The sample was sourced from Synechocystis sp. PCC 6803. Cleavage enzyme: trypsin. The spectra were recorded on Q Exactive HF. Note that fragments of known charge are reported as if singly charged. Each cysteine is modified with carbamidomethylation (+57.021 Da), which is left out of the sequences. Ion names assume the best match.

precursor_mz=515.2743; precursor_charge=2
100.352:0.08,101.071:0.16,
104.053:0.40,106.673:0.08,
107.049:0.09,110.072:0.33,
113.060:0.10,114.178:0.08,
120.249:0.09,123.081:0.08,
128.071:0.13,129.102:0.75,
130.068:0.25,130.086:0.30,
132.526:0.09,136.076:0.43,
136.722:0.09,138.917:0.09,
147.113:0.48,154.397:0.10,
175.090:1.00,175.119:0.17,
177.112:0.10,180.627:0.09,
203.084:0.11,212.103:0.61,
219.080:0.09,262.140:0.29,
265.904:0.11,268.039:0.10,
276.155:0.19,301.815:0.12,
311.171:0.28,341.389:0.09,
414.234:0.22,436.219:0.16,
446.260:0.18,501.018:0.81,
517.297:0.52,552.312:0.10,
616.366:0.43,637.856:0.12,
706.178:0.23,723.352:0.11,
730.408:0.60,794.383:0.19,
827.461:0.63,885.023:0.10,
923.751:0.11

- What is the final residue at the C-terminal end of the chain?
  K, that is, lysine.

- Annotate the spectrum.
  175.090	a2
129.102	y1-H2O
827.461	y8
212.103	int. PN
730.408	y7
517.297	y5
147.113	y1
616.366	y6
104.053	M immonium
130.086	y1-NH3
311.171	int. PNV
414.234	y8(2+)
276.155	y2
446.260	y4
203.084	b2
552.312	int. PNVAAV

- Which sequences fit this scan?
  MAPNVAAVEK (99%)

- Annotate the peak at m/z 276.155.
  m/z 276.155 is labelled y2, which refers to the last 2 residues (EK), charge 1+.

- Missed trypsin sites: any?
  Count: 0.

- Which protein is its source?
  oligopeptidase A (prlC, P74571), residues 312 to 321.

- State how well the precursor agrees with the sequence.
  Calculated m/z 515.2735 implies an error of +1.5 ppm.